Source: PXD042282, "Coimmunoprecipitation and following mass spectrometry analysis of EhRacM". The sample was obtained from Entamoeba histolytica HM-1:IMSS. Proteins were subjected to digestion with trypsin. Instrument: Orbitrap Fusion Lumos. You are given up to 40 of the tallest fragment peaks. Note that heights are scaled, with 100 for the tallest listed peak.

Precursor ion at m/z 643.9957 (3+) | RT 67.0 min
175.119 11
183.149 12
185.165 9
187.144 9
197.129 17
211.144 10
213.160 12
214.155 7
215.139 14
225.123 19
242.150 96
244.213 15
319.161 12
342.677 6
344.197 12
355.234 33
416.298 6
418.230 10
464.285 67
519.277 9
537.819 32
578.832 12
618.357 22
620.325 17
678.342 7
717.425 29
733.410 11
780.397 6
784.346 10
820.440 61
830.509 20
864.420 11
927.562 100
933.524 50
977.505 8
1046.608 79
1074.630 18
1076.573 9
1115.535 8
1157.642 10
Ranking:
- QELPPHIFALSEETYR, probability 90%
Elemental formula: C88H132N22O27
Calculated monoisotopic mass: 1928.9632 Da
Mass error: +1.1 ppm
Intensity explained: 5%
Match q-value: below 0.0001
From protein: Unconventional myosin IB (EHI_110810, C4LUC7)
Residues: 92-107
Protein's organism: Entamoeba histolytica
Order taken from the database: Q1-L3, P4-I7, F8-L10, S11-Y15
Peak assignments:
175.119: y1+
342.677: b6-H2O++
780.397: y13++
784.346: y6+
1115.535: y9+
Probable second peptide in the scan: IQLISITTVGDK [z=2] - b2+ 242.150, y3+ 319.161, b3+ 355.234, y4+ 418.230, y5+ 519.277, y6+ 620.325, y7+ 733.410, y8+ 820.440, y9+ 933.524, y10+ 1046.608